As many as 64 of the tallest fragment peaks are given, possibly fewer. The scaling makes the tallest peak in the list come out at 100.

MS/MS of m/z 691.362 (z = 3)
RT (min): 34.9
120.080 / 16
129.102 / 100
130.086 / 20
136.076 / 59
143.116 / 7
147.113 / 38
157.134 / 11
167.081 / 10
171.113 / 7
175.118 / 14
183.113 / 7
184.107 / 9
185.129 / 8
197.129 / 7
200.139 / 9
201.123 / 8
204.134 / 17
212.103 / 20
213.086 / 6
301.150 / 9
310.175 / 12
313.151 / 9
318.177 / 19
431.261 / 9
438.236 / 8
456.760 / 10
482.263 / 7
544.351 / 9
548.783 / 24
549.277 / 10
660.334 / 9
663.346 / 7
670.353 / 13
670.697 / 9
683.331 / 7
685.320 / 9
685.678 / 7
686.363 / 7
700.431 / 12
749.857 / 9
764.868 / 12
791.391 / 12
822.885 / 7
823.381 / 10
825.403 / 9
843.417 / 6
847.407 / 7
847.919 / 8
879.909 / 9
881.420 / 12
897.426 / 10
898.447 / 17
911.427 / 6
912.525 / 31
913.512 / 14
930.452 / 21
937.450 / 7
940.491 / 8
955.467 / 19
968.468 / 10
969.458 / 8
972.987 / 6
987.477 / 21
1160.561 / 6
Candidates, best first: {"KALDDGKDLGM[Oxidation]PDGVLINGK": "90%"}
PTMs: oxidation on M11 | Chemical formula: C88H150N24O31S | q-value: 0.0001 | Precursor neutral mass: 2071.064 Da
Assignments:
129.102 y1-H2O
130.086 y1-NH3
147.113 y1
183.113 b2-NH3
200.139 b2
204.134 y2
301.150 y3-NH3
318.177 y3
431.261 y4
456.760 y9^2
482.263 int(PDGVL)
685.678 prec-NH3^3
700.431 y7
764.868 b15^2
825.403 b8-H2O
843.417 b8
1160.561 b11

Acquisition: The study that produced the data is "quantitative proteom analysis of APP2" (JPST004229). Source organism: Arabidopsis thaliana. Proteolysis: trypsin. Measured on Orbitrap Exploris 480 (HCD).